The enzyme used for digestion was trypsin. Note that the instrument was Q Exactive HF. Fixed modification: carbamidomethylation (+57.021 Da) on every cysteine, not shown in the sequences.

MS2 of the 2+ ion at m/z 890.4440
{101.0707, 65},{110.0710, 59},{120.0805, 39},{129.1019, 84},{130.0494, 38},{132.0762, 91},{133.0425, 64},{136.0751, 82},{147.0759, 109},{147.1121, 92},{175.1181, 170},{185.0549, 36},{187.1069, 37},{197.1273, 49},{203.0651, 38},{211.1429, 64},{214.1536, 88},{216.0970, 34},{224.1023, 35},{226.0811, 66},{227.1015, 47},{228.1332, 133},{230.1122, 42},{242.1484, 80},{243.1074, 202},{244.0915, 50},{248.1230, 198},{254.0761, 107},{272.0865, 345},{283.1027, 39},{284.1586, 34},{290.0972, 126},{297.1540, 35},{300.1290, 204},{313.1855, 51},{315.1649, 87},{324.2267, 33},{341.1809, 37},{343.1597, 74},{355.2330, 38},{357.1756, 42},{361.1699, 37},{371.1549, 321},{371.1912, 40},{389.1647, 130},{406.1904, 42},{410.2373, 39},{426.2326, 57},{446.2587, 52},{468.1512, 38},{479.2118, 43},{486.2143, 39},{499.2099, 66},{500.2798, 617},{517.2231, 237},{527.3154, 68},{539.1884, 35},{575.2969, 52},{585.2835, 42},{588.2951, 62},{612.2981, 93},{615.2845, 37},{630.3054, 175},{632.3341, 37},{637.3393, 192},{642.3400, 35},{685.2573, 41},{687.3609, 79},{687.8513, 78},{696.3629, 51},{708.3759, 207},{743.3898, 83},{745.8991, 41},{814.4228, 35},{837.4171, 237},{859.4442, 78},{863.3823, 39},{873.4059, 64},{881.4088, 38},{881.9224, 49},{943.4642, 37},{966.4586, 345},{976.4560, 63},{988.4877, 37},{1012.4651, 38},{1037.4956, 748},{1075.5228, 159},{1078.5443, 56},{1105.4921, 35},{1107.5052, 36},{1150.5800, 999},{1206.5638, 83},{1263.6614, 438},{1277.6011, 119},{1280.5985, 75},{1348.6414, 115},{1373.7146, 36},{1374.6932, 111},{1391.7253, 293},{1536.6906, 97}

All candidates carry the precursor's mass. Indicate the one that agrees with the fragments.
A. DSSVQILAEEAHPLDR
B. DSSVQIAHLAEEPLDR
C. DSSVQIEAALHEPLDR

It is A, DSSVQILAEEAHPLDR. b and y ions that find a matching peak: 22 for A, 14 for B and 14 for C.

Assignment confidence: high, 99%
Identified fragments: y1 +R 175.1181, y4 +PLD 500.2798, y5 +H 637.3393, y6 +A 708.3759, y7 +E 837.4171, y8 +E 966.4586, y9 +A 1037.4956, y10 +L 1150.5800, y11 +I 1263.6614, y11^2 632.3341, y12 +Q 1391.7253, y12^2 696.3629, y13^2 +V 745.8991, b2 +DS 203.0651, b3 +S 290.0972, b4 +V 389.1647, b5 +Q 517.2231, b6 +I 630.3054, b7 +L 743.3898, b8 +A 814.4228, b9 +E 943.4642, b12 +EAH 1280.5985, y12-H2O 1373.7146, y12-NH3 1374.6932, y12-H2O^2 687.3609, y12-NH3^2 687.8513, b2-H2O 185.0549, b3-H2O 272.0865, b4-H2O 371.1549, b5-H2O 499.2099, b6-H2O 612.2981, a4 361.1699, prec-NH3^2 881.9224, internal SV 187.1069, internal PL 211.1429, internal QI-CO 214.1536, internal VQ 228.1332, internal QI 242.1484, internal SVQ-H2O 297.1540, internal SVQ 315.1649, internal QIL 355.2330, Q immonium 101.0707, H immonium 110.0710